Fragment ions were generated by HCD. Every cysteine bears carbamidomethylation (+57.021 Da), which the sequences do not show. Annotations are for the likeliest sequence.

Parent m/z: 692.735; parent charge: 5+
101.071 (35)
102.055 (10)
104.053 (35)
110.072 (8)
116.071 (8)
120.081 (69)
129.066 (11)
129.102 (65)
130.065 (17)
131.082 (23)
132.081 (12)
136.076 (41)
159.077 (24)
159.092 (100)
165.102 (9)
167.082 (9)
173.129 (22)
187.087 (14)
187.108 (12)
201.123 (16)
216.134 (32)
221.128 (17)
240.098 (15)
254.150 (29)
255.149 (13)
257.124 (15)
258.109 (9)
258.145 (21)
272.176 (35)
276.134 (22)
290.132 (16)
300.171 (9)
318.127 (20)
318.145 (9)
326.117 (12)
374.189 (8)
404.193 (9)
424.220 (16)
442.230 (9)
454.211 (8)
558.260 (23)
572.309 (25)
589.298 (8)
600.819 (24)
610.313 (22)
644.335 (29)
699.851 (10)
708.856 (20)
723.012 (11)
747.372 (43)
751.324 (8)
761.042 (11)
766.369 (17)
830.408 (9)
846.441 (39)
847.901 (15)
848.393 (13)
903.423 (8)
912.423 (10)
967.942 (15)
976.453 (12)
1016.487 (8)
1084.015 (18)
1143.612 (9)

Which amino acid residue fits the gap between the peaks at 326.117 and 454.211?
Spacing 128.094 -> lysine (K), residue mass 128.095.

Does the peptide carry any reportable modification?
No reportable modification.

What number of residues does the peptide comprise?
The peptide has 29 residues.

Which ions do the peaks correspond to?
Imm-W = 159.09, Imm-F = 120.08, y5+ = 747.37, Imm-Y = 136.08, y6+ = 846.44, Imm-M = 104.05, internal-WI-CO = 272.18, Imm-Q = 101.07, internal-SK = 216.13, b3-H2O+ = 254.15, y11++ = 644.34, y9++ = 572.31, b2+ = 159.08, y10++ = 600.82, a2+ = 131.08, internal-FQ = 276.13, internal-SL-CO = 173.13, y4+ = 610.31, internal-MW = 318.13, y12++ = 708.86, y18++ = 1084.02, y13++ = 766.37, internal-MW-CO = 290.13, internal-SL = 201.12, y14++ = 847.90, internal-QQ = 257.12, y16-NH3++ = 967.94, internal-QE-H2O = 240.10, y2+ = 326.12, y16++ = 976.45, y18+++ = 723.01, Imm-E = 102.06, y15++ = 912.42, y12-H2O++ = 699.85, internal-WI = 300.17, y9+ = 1143.61, b5-H2O+ = 442.23, internal-QE = 258.11, internal-FQQ = 404.19, y5++ = 374.19, y3+ = 454.21, b6-H2O+ = 589.30, y15-H2O++ = 903.42, Imm-H = 110.07

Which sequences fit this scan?
  ASLSTFQQMWISKQEYDESGPSIVHRKCF	confident, 99%

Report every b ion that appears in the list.
b2.